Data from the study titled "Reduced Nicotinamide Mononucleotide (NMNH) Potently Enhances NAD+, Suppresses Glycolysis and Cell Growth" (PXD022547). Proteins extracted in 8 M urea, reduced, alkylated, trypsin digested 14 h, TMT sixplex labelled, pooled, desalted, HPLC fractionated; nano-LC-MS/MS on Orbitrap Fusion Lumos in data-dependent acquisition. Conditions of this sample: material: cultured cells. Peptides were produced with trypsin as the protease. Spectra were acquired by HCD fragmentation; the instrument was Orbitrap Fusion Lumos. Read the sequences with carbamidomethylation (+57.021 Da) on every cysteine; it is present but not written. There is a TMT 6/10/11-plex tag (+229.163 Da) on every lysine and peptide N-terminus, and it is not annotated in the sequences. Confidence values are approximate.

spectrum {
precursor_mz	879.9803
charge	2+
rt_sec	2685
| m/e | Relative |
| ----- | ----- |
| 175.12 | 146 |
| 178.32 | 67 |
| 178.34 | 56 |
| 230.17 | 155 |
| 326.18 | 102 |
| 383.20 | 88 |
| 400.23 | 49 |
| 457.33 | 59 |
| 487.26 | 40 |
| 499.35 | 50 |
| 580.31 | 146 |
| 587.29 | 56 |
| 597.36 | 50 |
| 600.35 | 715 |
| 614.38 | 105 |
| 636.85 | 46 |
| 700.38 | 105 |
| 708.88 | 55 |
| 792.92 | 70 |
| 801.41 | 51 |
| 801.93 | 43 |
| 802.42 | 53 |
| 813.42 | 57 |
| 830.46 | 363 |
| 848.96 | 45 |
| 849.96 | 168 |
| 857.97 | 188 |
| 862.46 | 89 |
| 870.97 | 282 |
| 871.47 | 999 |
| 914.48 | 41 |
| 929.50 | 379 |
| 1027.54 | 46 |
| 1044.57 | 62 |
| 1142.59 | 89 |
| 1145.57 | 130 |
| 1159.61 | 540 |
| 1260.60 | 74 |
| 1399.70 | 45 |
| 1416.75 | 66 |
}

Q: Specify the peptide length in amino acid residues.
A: It has 14 residues.

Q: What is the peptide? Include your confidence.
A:
1. LRDTDTLDLSGPAR: firm

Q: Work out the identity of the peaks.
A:
175.12	y1+
400.23	y4+
487.26	y5+
600.35	y6+
929.50	y9+
1145.57	y11+
1260.60	y12+
499.35	b2+
614.38	b3+
830.46	b5+
1159.61	b8+
580.31	b8++
636.85	b9++
1416.75	b11+
708.88	b11++
792.92	b13++
326.18	y3-NH3+
383.20	y4-NH3+
597.36	b3-NH3+
813.42	b5-NH3+
914.48	b6-NH3+
1142.59	b8-NH3+
870.97	precursor-H2O++
871.47	precursor-NH3++
230.17	intact tag

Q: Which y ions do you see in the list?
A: y1, y4, y5, y6, y9, y11 and y12.

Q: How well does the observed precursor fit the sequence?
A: Error in ppm: -0.8 (calculated m/z 879.9810).

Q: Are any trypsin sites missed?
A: 1 (after R2).

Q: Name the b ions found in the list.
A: b2, b3, b5, b8, b9, b11 and b13.